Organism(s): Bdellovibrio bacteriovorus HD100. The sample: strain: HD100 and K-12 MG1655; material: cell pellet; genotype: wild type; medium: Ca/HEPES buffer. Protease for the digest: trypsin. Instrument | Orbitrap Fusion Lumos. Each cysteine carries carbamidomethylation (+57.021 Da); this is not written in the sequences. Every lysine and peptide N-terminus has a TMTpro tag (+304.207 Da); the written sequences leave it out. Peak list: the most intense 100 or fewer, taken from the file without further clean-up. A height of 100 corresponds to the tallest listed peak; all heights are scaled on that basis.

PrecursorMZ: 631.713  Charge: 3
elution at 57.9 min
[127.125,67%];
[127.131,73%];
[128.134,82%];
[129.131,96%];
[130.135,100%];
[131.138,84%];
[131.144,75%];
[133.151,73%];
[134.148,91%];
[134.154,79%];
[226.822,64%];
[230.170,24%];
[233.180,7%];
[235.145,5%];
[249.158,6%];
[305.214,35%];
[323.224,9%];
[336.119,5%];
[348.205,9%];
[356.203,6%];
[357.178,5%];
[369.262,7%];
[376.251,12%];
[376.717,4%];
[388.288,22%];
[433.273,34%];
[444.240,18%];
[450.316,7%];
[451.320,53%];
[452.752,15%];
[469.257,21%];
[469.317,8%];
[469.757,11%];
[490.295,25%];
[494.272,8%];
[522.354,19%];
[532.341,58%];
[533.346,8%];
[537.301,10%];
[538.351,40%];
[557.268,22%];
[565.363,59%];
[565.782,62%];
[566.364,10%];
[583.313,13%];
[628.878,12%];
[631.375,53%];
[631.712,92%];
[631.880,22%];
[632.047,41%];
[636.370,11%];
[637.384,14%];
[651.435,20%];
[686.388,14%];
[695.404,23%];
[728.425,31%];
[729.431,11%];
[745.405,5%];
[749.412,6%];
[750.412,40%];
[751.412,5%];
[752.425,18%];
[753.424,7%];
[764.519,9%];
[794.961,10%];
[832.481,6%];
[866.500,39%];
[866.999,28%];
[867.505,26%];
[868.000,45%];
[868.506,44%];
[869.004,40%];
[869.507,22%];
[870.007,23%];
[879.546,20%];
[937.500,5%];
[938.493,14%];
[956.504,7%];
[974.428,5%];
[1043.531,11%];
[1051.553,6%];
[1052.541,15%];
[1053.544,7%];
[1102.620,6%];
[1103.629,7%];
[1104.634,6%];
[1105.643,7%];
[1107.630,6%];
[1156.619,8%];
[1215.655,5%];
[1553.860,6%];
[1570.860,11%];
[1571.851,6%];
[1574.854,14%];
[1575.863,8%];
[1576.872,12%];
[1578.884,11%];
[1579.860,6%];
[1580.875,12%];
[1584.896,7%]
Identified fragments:
mz,ion
451.320,y_1 +K
522.354,y_2 +A
637.384,y_3 +D
956.504,y_6 +GFD
1043.531,y_7 +S
1156.619,y_8 +L
369.262,b_1^2 +K
469.317,b_3^2 +LS
628.878,b_6^2 +GFD
686.388,b_7^2 +D
938.493,y_6-H2O
631.712,precursor^3
305.214,cleaved tag
127.125,reporter
127.131,reporter
128.134,reporter
129.131,reporter
130.135,reporter
131.138,reporter
131.144,reporter
133.151,reporter
134.148,reporter
134.154,reporter
632.047,precursor^3 isotope
Matches:
1. KLSGFDDAK [99%]
Bonds covered: 6 of 8
Source protein: Thiamine-monophosphate kinase (thiL, Q6MP56)
Location: 177-185
Organism: Bdellovibrio bacteriovorus
Observed mass: 1892.117 Da
Looks chimeric with: QVYGNANLYNK (3+), giving b_2 532.341, y_2 565.363, b_3 695.404, y_3 728.425, b_4 752.425, b_6 937.500, b_7 1051.553